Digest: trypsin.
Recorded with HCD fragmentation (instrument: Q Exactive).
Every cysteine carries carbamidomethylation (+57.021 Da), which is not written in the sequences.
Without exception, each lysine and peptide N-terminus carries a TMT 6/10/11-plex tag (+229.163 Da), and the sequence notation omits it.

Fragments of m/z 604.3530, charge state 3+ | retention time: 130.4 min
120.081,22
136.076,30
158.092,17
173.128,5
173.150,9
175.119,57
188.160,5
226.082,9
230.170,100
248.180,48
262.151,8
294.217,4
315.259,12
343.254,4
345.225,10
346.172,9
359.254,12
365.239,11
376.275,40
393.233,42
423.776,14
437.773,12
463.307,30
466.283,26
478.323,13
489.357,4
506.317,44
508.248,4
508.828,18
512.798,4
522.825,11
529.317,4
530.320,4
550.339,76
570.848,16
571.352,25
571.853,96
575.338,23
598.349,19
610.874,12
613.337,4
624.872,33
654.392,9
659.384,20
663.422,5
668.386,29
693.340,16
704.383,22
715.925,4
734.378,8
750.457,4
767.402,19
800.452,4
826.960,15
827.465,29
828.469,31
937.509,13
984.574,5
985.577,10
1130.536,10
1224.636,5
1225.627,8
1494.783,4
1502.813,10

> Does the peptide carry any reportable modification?
No modification to report.

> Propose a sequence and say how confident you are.
1. KGTEGLGFSITSR, very high, 99%

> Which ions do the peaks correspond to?
120.081 imm(F) | 158.092 y1-NH3 | 175.119 y1 | 230.170 whole tag | 262.151 y2 | 294.217 b1++ | 346.172 y3-NH3 | 437.773 b4++ | 466.283 b5++ | 522.825 b6++ | 598.349 parent-H2O+++ | 624.872 b8++ | 659.384 b9-H2O++ | 668.386 b9++ | 715.925 b10-H2O++ | 767.402 y7 | 937.509 y9

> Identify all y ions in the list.
y1, y2, y7 and y9.

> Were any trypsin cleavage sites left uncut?
The chain stayed uncut after K1, which makes 1.